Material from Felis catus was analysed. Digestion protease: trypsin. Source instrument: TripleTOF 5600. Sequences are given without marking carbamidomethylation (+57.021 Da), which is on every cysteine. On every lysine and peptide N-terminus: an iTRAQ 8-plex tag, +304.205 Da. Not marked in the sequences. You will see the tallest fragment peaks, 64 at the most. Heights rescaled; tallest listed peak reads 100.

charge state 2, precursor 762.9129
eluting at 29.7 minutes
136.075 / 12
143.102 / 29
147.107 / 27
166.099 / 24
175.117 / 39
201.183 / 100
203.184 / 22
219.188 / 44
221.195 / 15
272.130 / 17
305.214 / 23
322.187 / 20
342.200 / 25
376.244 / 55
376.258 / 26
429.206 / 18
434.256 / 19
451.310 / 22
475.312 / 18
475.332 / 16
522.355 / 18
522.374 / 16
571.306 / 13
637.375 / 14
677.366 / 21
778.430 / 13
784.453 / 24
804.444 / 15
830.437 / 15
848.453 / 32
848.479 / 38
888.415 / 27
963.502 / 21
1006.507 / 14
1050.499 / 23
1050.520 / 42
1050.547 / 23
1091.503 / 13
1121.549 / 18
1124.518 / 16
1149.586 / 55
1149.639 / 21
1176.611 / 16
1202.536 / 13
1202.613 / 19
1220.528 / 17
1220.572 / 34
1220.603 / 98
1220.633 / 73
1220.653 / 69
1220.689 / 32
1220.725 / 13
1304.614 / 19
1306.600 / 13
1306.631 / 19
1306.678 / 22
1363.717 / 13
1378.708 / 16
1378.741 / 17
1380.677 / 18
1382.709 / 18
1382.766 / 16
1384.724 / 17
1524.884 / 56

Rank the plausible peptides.
AVSDTLMTINR
Match probability: 90%

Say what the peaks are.
175.117: y1, 272.130: y2-NH3, 376.244: b1, 475.312: b2, 677.366: b4, 778.430: b5, 830.437: y7-H2O, 848.453: y7, 963.502: y8, 1050.520: y9, 1149.586: y10

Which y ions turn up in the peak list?
y1, y7, y8, y9 and y10.

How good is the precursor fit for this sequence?
Theoretical m/z = 762.9215, thus error = -11.3 ppm.